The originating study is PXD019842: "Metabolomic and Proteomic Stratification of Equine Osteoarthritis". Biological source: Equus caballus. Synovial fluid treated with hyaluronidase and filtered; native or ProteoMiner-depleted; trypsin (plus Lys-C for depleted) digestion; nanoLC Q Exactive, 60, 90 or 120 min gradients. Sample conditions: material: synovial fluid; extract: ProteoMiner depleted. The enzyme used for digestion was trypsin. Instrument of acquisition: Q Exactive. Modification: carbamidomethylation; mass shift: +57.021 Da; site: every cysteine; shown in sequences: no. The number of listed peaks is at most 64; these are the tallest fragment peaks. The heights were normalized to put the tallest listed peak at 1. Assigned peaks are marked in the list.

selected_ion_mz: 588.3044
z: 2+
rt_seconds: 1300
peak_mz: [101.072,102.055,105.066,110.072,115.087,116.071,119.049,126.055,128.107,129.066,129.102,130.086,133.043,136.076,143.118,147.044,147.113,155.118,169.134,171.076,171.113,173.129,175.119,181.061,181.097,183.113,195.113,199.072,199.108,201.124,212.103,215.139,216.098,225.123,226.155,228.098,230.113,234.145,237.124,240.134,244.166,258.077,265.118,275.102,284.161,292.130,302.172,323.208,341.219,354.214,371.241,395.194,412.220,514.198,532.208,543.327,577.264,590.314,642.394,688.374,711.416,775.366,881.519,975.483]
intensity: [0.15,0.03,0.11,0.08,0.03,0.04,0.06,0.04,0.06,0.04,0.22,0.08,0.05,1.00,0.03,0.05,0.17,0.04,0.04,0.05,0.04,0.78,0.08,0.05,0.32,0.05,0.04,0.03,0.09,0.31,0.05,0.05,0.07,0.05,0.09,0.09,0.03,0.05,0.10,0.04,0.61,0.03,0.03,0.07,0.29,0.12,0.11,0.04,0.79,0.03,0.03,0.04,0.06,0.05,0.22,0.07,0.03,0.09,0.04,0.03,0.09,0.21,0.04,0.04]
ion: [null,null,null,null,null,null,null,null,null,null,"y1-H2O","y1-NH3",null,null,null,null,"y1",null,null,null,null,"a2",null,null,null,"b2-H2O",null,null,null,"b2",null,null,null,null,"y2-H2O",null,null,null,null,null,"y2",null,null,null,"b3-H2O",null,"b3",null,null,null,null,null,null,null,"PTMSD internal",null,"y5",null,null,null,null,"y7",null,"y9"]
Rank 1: TVTVPTMSDPK (99%)
Formula: C50H86N12O18S
Matched intensity: 41%
Backbone bonds with an ion: 6 of 10
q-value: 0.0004